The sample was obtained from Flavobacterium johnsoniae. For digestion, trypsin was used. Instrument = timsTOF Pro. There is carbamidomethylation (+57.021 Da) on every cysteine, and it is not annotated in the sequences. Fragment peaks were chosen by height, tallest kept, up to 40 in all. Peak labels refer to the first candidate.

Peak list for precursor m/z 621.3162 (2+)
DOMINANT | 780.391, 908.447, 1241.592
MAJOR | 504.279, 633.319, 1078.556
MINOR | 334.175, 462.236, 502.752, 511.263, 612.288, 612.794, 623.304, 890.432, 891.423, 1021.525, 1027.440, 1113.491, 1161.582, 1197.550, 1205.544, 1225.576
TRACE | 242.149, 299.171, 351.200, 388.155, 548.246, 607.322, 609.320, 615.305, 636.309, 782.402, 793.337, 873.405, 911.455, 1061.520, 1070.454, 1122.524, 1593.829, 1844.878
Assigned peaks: 504.279: y4; 633.319: y5 +E; 780.391: y6 +F; 908.447: y7 +Q; 1021.525: y8 +I; 511.263: y8++; 1078.556: y9 +G; 334.175: b3 +YGI; 462.236: b4 +Q; 615.305: y5-H2O; 890.432: y7-H2O; 891.423: y7-NH3; 502.752: y8-NH3++; 1061.520: y9-NH3; 612.794: prec-NH3++; 242.149: int. IQ; 299.171: int. GIQ
Candidate sequences:
1) YGIQFETVER | 0.99
Molecular formula: C56H84N14O18 | Backbone bonds with an ion: 6 of 9 | Neutral mass: 1240.618 Da | Residues whose order the peaks leave open: T7-R10